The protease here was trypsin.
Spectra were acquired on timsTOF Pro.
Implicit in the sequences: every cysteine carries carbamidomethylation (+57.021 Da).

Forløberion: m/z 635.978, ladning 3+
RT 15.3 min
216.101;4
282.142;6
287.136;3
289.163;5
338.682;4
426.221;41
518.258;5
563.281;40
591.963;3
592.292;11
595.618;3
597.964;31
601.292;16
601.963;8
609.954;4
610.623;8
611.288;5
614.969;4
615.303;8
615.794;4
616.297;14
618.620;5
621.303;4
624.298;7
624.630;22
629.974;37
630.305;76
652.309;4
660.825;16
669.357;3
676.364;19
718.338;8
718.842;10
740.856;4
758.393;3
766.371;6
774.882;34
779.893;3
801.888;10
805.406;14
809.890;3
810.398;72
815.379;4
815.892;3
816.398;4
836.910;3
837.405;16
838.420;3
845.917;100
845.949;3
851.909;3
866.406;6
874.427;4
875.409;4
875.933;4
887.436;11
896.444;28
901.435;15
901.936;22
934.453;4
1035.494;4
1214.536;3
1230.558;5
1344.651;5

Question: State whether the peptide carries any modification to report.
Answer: Negative.

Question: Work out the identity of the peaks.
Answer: y2 +NR at 289.163 | y3 +H at 426.221 | y4 +H at 563.281 | y4(2+) at 282.142 | y5 +L at 676.364 | y5(2+) at 338.682 | y6 +E at 805.406 | y7 +E at 934.453 | y8 +T at 1035.494 | y8(2+) at 518.258 | y10(2+) +RE at 660.825 | y11(2+) +D at 718.338 | y12(2+) +L at 774.882 | y13(2+) +A at 810.398 | y14(2+) +A at 845.917 | y15(2+) +T at 896.444 | y15(3+) at 597.964 | b2 +NT at 216.101 | b3 +A at 287.136 | b11 at 1230.558 | b13(2+) +LH at 740.856 | b15(2+) +HN at 866.406 | y10-NH3(2+) at 652.309 | y12-NH3(2+) at 766.371 | y13-NH3(2+) at 801.888 | y14-H2O(2+) at 836.910 | y14-NH3(2+) at 837.405 | y15-H2O(2+) at 887.436 | precursor-H2O(3+) at 629.974 | precursor-NH3(3+) at 630.305 | y11(2+)+i at 718.842

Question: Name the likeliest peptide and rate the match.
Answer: NTAALDRETEELHHNR
Certainty: 0.99
Other contenders: -